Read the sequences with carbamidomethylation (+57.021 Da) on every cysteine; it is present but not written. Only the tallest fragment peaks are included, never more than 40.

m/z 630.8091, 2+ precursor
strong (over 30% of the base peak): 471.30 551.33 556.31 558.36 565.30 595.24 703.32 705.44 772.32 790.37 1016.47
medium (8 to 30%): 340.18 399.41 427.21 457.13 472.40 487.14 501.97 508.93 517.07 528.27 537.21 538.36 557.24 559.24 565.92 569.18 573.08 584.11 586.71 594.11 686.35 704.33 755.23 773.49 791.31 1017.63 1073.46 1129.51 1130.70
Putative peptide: (ac)-DQGNVFSPEIL
Match confidence: 65%
Alternatives: something else (35%)
Fragment assignments: 471.30 (y4), 1016.47 (b9), 558.36 (y5), 556.31 (b5), 703.32 (b6), 790.37 (b7), 772.32 (b7-H2O), 705.44 (y6), 1129.51 (b10), 1017.63 (b9 isotope), 557.24 (b5 isotope), 528.27 (a5), 457.13 (b4), 791.31 (b7 isotope), 472.40 (y4 isotope), 704.33 (b6 isotope), 559.24 (y5 isotope), 686.35 (b6-NH3), 1130.70 (b10 isotope)

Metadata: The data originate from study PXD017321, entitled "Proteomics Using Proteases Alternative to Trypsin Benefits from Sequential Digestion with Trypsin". Taxon: Schizosaccharomyces pombe OY26. Mass spectrometer: LTQ Orbitrap Elite. Fragmentation method: CID. MS2 resolution: low (0.5 m/z tolerance).